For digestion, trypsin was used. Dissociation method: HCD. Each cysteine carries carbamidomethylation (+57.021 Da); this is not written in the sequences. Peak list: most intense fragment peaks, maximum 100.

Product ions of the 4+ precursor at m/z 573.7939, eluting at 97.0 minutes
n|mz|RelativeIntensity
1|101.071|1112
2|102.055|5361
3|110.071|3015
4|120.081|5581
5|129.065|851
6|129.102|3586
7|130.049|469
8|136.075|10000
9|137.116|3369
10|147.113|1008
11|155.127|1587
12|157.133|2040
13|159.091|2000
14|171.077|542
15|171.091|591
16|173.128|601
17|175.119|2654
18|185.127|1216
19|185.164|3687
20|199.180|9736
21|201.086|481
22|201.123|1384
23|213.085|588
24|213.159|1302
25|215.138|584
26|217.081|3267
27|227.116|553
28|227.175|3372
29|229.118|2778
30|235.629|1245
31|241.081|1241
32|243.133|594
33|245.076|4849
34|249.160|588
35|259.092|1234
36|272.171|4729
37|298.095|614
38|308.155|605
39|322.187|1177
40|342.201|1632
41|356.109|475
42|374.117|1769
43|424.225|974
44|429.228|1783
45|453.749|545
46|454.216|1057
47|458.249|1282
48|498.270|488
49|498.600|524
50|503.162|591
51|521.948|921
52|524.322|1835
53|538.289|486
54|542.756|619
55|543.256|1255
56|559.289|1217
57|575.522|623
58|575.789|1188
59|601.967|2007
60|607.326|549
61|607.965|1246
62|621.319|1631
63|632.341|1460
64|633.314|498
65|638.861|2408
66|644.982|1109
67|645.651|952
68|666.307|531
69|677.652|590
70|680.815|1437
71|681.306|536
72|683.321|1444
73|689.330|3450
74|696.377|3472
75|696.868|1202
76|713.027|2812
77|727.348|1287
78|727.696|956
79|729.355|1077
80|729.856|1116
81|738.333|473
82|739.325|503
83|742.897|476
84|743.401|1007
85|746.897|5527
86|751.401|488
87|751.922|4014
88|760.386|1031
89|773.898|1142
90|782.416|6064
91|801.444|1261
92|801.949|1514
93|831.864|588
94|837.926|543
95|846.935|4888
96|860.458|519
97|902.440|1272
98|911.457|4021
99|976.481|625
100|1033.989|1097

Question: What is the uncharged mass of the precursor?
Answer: From (m/z − 1.00728) × 4 we get 2291.146 Da.

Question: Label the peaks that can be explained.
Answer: 175.119: y1 | 524.322: y8(2+) | 638.861: y10(2+) | 696.377: y11(2+) | 746.897: y12(2+) | 498.270: y12(3+) | 782.416: y13(2+) | 521.948: y13(3+) | 846.935: y14(2+) | 911.457: y15(2+) | 689.330: y17(3+) | 227.175: b2 | 342.201: b3 | 773.898: y13-NH3(2+) | 837.926: y14-H2O(2+) | 902.440: y15-H2O(2+) | 199.180: a2 | 356.109: internal DEE-H2O | 374.117: internal DEE | 503.162: internal DEEE | 102.055: Imm-E | 120.081: Imm-F | 498.600: y12(3+) M+1

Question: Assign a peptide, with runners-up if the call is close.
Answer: LLDEEEATDNDLRAKFKER
Estimated probability: 99%

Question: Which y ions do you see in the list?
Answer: y1, y8, y10, y11, y12, y13, y14, y15 and y17.